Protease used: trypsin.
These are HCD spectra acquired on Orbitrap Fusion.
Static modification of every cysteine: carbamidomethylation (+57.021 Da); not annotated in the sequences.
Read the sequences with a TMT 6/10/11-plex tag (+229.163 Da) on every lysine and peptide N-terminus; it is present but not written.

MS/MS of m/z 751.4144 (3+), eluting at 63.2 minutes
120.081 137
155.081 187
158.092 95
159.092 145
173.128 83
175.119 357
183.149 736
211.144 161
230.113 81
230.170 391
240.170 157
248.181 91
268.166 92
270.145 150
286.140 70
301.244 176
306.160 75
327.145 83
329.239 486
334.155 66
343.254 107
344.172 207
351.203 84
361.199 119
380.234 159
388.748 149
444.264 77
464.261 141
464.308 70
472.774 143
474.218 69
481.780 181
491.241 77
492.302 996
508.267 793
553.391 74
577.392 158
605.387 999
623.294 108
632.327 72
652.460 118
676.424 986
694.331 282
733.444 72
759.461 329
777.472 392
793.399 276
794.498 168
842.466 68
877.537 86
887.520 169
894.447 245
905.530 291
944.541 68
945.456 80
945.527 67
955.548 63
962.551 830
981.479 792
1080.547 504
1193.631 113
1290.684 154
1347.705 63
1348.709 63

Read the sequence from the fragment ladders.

Precursor m/z = 751.4144, charge = 3+, neutral mass = 2251.221 Da.

y fragments, read from the C-terminus, starting with one water and one proton (19.018):
y1 175.119: +156.101 = R
y2 361.199: +186.080 = W
y3 508.267: +147.068 = F
y4 623.294: +115.027 = D
y5 694.331: +71.037 = A
y6 793.399: +99.068 = V
y7 894.447: +101.048 = T
y8 981.479: +87.032 = S
y9 1080.547: +99.068 = V
y10 1193.631: +113.084 = L/I
y11 1290.684: +97.053 = P
y12 1347.705: +57.021 = G
Intact peptide (MH+) less the final y ion: 904.52 = unidentified residues

The b ladder begins at 1.007 (a proton) and is read from the N-terminus:
b1 329.239: +328.232 = V with the terminal +229.16
b2 492.302: +163.063 = Y
b3 605.387: +113.085 = L/I
b4 676.424: +71.037 = A
b5 777.472: +101.048 = T
b6 905.530: +128.058 = Q
b7 962.551: +57.021 = G

With a calculated mass of 2251.220 Da, VYIATQGPIVSTVADFWR is the matched peptide. The mass differences alone cannot distinguish L from I.

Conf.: very high, 99%
Ion assignments: 175.119 -> y1+; 361.199 -> y2+; 508.267 -> y3+; 623.294 -> y4+; 694.331 -> y5+; 793.399 -> y6+; 894.447 -> y7+; 981.479 -> y8+; 491.241 -> y8++; 1080.547 -> y9+; 1193.631 -> y10+; 1290.684 -> y11+; 1347.705 -> y12+; 329.239 -> b1+; 492.302 -> b2+; 605.387 -> b3+; 676.424 -> b4+; 777.472 -> b5+; 905.530 -> b6+; 962.551 -> b7+; 158.092 -> y1-NH3+; 344.172 -> y2-NH3+; 759.461 -> b5-H2O+; 887.520 -> b6-H2O+; 944.541 -> b7-H2O+; 945.527 -> b7-NH3+; 301.244 -> a1+; 464.308 -> a2+; 577.392 -> a3+; 877.537 -> a6+; 155.081 -> internal-GP; 183.149 -> internal-PI-CO; 211.144 -> internal-PI; 230.113 -> internal-TQ; 268.166 -> internal-GPI; 286.140 -> internal-VAD; 306.160 -> internal-FW-CO; 334.155 -> internal-FW; 120.081 -> immonium F; 159.092 -> immonium W; 230.170 -> intact tag; 1348.709 -> y12+ iso1